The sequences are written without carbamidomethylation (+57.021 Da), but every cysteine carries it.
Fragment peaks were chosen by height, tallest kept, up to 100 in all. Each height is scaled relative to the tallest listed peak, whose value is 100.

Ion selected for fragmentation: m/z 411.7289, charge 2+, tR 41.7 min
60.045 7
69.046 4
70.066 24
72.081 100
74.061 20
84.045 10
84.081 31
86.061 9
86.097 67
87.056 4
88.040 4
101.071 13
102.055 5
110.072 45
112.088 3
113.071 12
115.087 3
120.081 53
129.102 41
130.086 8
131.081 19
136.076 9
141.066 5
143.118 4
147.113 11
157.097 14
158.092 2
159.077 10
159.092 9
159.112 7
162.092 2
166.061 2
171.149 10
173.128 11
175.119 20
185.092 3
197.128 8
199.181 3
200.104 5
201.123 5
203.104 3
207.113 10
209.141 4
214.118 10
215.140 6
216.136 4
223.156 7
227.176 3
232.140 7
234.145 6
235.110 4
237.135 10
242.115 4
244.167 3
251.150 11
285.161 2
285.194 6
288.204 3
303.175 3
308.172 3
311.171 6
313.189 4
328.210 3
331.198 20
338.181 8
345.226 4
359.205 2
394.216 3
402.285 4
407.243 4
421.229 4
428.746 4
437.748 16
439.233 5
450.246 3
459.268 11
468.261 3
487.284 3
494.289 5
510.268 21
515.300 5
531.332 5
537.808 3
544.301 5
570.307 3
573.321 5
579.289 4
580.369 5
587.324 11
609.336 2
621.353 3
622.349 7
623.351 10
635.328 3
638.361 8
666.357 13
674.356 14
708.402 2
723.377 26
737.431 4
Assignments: y(1) = 147.113, y(2) = 244.167, y(4) = 510.268, y(5) = 623.351, b(2) = 200.104, b(3) = 313.189, b(4) = 450.246, b(5) = 579.289, y(1)-H2O = 129.102, y(1)-NH3 = 130.086, y(5)-H2O(2+) = 303.175, a(1) = 101.071, a(3) = 285.194, imm. P = 70.066, imm. E-H2O = 84.045, imm. K-NH3 = 84.081, imm. L/I = 86.097, imm. E = 102.055, imm. H = 110.072
Rank 1: QAIHEPK
Conf.: tentative
Precursor neutral mass: 821.443 Da

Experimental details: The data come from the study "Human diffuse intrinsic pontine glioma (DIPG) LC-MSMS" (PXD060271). Organism of origin: Homo sapiens. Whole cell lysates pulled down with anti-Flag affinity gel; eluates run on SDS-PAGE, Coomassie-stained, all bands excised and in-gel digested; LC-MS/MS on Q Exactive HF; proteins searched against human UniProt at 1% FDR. The protein sample was treated with trypsin for digestion. MS/MS on Q Exactive HF, fragmentation by HCD.